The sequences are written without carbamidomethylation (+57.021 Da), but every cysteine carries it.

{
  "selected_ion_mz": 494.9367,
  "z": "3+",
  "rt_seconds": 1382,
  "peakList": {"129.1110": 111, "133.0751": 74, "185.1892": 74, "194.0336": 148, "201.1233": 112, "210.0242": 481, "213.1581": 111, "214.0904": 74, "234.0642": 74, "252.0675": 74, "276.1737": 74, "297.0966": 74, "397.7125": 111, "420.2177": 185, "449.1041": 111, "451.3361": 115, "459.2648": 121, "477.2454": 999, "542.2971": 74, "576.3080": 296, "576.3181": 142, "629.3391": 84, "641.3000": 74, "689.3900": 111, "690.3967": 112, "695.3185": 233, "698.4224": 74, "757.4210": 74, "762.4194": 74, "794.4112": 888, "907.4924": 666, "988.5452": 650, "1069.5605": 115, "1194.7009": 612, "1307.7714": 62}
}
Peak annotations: y_4 = 420.2177; y_5 = 477.2454; y_6 = 576.3080; y_7 = 689.3900; b_7 = 794.4112; b_7++ = 397.7125; b_8 = 907.4924; b_9-H2O = 988.5452
Putative peptide: SEIHDIVLVGGSTR (prob. 0.90)
Formula: C63H107N19O22; Intensity explained: 52%; Bond coverage: 4 of 13

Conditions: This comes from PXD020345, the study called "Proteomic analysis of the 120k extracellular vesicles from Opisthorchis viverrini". The sample under study is from Opisthorchis viverrini. Experimental condition: material: 120k extracellular vesicles from adult worm excretory/secretory products; medium: RPMI 1640 with 1% glucose; fraction: gel slice 3. Protease for the digest: trypsin. Mass spectrometer used: TripleTOF 6600.